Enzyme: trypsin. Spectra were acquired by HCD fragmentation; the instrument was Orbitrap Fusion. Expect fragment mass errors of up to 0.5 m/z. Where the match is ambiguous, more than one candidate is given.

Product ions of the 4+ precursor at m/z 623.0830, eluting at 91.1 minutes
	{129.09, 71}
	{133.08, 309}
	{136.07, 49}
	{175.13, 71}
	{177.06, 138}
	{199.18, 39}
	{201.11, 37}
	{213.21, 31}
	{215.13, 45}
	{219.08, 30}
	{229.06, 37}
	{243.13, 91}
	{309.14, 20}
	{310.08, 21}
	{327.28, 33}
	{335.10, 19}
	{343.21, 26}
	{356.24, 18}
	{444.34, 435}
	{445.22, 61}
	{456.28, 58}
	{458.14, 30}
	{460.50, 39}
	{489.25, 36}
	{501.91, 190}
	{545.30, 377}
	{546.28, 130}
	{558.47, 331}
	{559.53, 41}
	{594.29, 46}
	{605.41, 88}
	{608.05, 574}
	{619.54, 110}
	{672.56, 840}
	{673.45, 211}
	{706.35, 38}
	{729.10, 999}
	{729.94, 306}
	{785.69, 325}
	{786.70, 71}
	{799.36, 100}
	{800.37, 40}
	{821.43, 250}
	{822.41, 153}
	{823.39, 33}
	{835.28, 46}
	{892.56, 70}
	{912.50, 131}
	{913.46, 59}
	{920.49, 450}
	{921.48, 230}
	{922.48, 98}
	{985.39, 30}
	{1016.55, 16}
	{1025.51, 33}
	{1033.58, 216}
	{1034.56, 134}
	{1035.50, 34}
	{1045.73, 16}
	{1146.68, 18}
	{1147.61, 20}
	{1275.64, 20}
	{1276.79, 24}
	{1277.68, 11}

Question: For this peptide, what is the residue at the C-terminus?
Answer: Arginine, R.

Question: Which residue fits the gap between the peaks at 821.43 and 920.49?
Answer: A difference of 99.06 is observed; it matches valine (V), residue mass 99.07.

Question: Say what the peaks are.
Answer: 136.07 Y immonium, 175.13 y1, 327.28 b3, 335.10 y3, 444.34 y8(2+), 456.28 b4, 501.91 y9(2+), 545.30 y5, 546.28 y5 M+1, 558.47 y10(2+), 608.05 y11(2+), 672.56 y12(2+), 706.35 b6, 729.10 y13(2+), 785.69 y14(2+), 799.36 y7-NH3, 800.37 y7-NH3 M+1, 821.43 b7, 822.41 b7 M+1, 920.49 b8, 921.48 b8 M+1, 985.39 y9-NH3, 1033.58 b9, 1034.56 b9 M+1, 1146.68 b10, 1275.64 b11

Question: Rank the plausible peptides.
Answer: KVVEYSDVILEVLDARDPLGCR - very high, 99%

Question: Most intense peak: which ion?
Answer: Peak at m/z 729.10, assigned y13(2+): the last 13 residues (LEVLDARDPLGCR), charge 2+.

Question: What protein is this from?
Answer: Guanine nucleotide-binding protein-like 3-like protein (Gnl3l, Q6PGG6), residues 123 to 144.

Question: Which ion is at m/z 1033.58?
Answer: You are looking at b9 at m/z 1033.58, which corresponds to the first 9 residues (KVVEYSDVI), charge 1+.

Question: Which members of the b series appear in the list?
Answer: b3, b4, b6, b7, b8, b9, b10 and b11.